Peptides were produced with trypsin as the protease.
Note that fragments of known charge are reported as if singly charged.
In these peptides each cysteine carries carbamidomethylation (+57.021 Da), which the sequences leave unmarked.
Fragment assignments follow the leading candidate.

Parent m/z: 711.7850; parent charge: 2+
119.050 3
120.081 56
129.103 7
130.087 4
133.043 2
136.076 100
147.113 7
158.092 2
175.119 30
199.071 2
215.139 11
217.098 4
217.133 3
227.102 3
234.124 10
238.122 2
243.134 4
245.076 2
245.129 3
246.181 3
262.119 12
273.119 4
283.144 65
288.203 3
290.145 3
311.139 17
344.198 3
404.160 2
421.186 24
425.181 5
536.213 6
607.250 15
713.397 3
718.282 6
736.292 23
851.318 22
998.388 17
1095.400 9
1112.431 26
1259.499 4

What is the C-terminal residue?
It is arginine (R).

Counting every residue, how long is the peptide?
The peptide has 11 residues.

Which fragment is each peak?
120.081 [immonium F]; 136.076 [immonium Y]; 158.092 [y(1)-NH3]; 175.119 [y(1)]; 234.124 [internal FN-CO]; 245.076 [internal DE]; 262.119 [internal FN]; 273.119 [y(2)-NH3]; 283.144 [a(2)]; 290.145 [y(2)]; 311.139 [b(2)]; 404.160 [y(3)-NH3]; 421.186 [y(3)]; 425.181 [b(3)]; 536.213 [y(4)]; 607.250 [y(5)]; 718.282 [y(6)-H2O]; 736.292 [y(6)]; 851.318 [y(7)]; 998.388 [y(8)]; 1095.400 [y(9)-NH3]; 1112.431 [y(9)]; 1259.499 [y(10)]

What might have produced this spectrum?
- YFNFDEADMDR (confident, 99%)

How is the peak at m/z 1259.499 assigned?
The peak at m/z 1259.499 comes from y(10), that is, the last 10 residues (FNFDEADMDR), charge 1+.

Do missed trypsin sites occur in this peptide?
Count: 0.

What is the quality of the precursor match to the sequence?
m/z calculated: 711.7852. Resulting error: -0.2 ppm.

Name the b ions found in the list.
b2 and b3.